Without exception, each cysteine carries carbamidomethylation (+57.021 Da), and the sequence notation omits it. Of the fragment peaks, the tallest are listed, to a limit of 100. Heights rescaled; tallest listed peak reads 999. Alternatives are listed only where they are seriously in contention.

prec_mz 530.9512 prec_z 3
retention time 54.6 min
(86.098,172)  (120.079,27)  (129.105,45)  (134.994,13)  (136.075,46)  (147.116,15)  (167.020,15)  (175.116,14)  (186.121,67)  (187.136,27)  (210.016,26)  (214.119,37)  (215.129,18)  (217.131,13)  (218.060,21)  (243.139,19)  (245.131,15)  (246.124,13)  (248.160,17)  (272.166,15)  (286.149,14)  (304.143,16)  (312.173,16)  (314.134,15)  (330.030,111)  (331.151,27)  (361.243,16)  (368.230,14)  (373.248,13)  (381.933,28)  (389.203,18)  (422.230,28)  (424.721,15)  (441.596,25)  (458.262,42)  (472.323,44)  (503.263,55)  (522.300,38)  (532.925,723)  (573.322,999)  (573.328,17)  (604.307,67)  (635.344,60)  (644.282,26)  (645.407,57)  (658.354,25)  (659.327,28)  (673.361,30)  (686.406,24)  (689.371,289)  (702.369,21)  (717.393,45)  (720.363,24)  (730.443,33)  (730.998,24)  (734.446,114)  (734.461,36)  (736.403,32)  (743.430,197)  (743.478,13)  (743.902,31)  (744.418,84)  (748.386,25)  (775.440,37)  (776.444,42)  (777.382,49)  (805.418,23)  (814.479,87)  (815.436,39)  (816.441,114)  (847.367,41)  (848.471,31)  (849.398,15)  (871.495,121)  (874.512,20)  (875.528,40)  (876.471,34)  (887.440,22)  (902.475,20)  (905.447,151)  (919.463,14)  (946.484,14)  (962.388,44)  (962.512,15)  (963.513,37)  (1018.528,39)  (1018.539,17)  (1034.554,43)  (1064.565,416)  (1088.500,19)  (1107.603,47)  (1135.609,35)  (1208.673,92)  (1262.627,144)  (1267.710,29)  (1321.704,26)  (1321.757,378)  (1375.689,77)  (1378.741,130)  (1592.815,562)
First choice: NVNKTYGAGLPDTLK
Reliability: very strong, 99%
PTMs: none
Precursor error: -6.0 ppm
Residues the ladder does not order: N1-V2, N3-K4, P11-D12, T13-K15
Labelled peaks: 86.10 immonium L/I; 136.08 immonium Y; 186.12 a2; 214.12 b2; 314.13 PDT internal; 361.24 y3; 389.20 b7(2+); 424.72 b8(2+); 458.26 y4-H2O; 573.32 y5; 686.41 y6; 689.37 y13(2+); 702.37 b6-H2O; 720.36 b6; 743.43 y7; 777.38 b7; 814.48 y8; 871.50 y9; 887.44 b9-H2O; 905.45 b9; 1018.53 b10; 1034.55 y10; 1135.61 y11

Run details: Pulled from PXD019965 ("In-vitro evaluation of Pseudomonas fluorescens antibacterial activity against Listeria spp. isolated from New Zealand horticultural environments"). Sample source (organism): Pseudomonas fluorescens. Sample conditions: material: cells; medium: BHI broth; time: 24 h growth; extract: whole-cell lysate, tryptic digest. Proteins were subjected to digestion with trypsin. Mass spectrometer used: TripleTOF 6600.